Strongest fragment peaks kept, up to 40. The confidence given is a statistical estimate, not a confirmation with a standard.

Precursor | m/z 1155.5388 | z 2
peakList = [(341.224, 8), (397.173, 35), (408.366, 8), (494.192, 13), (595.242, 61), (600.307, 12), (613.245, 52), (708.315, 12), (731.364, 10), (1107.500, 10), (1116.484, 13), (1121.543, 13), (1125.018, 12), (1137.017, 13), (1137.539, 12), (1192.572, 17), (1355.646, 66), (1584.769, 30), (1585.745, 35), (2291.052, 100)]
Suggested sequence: [Gln->pyro-Glu]-QSPTDTITQYAYNLMSHQTK
Match confidence: probable
Molecular formula: C100H152N26O35S | Theoretical neutral mass: 2309.0634 Da | Backbone bonds with an ion: 8 of 19 | Order not fixed by the main ion series: Q1-T4, D5-T6, T8-Q9, Y12-L14, S16-K20
Fragment matches:
1355.646  y11
595.242  b6-18
613.245  b6
397.173  b4
1584.769  y13
1192.572  y10
494.192  b5-18
1121.543  y9
708.315  b7-18
600.307  y5
731.364  y6

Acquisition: The study covers Spodoptera frugiperda and Trichoplusia ni. Recorded for this sample: strain: High Five; material: cells; extract: tryptic peptides, high pH reversed-phase prefractionated; method: MaxQuant Andromeda peak list, HCD FTMS. The digest was prepared with trypsin. Multiply charged fragments may be listed at their singly charged m/z, since the data were charge-deconvoluted.